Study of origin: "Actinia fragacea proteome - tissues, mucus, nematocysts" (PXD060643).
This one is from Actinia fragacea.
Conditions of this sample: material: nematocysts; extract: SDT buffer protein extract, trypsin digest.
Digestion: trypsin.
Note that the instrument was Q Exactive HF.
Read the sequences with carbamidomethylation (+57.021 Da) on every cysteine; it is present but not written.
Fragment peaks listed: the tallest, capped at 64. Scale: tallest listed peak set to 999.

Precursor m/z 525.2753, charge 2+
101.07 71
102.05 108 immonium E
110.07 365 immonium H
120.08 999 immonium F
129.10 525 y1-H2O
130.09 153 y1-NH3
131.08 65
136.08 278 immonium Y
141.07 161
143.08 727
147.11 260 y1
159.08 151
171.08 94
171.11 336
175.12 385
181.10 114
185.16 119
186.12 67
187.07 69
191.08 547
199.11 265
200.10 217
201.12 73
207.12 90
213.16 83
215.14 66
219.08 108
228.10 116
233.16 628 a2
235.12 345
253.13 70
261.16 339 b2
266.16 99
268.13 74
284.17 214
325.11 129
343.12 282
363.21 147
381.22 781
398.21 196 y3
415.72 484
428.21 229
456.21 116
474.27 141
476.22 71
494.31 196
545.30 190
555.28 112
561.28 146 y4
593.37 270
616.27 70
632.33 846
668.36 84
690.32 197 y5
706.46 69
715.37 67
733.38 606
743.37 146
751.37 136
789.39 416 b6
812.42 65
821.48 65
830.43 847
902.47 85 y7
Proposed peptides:
1. FLVEYHNK - 0.99
Chemical formula: C50H72N12O13
Calculated monoisotopic mass: 1048.5342 Da
Error: +1.8 ppm
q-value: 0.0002
Source protein: Sorting nexin (LOC116301225, A0A6P8IHR3)
Observed mass: 1048.536 Da
Stretches of unproven order: none
Probably co-isolated: SMPTSAAIDR (2+, m/z 524.76): y1 175.12, b2 219.08, y4 474.27, y5 545.30, y6 632.33, y7 733.38, y8 830.43